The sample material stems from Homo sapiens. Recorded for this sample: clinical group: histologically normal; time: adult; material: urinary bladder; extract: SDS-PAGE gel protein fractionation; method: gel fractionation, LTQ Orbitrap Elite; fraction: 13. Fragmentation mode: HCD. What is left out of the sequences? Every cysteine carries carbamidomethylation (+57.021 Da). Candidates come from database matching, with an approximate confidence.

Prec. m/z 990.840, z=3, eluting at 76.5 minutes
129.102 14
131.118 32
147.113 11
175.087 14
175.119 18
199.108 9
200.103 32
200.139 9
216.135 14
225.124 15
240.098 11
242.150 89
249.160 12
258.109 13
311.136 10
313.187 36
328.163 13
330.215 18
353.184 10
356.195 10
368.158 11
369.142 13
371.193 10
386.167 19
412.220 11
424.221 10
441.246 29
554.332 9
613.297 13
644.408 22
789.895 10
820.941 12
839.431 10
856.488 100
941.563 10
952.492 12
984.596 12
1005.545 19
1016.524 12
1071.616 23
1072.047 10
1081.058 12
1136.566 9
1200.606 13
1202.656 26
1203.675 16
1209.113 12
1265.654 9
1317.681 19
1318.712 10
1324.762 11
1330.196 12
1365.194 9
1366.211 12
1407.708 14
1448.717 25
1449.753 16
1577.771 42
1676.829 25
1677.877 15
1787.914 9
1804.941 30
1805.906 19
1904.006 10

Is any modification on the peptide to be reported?
No modifications to list.

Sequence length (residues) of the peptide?
26 amino acid residues.

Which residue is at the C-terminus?
R = arginine.

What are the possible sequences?
LQAQLQEQQVQVEMDMSKPDLTAALR (confidence 99%)

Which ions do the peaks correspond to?
175.119 is y1, 200.103 is internal QA, 216.135 is internal SK, 225.124 is b2-NH3, 240.098 is internal QE-H2O, 242.150 is b2, 258.109 is internal QE, 313.187 is b3, 328.163 is internal QAQ, 353.184 is internal LQE-H2O, 356.195 is internal QQV, 368.158 is internal QEQ-H2O, 371.193 is internal LQE, 386.167 is internal QEQ, 424.221 is b4-NH3, 441.246 is b4, 554.332 is b5, 644.408 is y6, 856.488 is y8, 952.492 is y17^2, 984.596 is y9, 1016.524 is y18^2, 1071.616 is y10, 1072.047 is y19-NH3^2, 1136.566 is y20-NH3^2, 1202.656 is y11, 1209.113 is y21^2, 1265.654 is y22^2, 1317.681 is y12, 1365.194 is y24^2, 1448.717 is y13, 1577.771 is y14, 1676.829 is y15

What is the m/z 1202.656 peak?
You are looking at y11 at m/z 1202.656, which corresponds to the last 11 residues (MSKPDLTAALR), charge 1+.

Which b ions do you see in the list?
b2, b3, b4 and b5.

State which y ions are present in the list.
y1, y6, y8, y9, y10, y11, y12, y13, y14, y15, y17, y18, y21, y22 and y24.

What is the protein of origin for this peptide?
Desmin (DES, P17661), residues 250 to 275.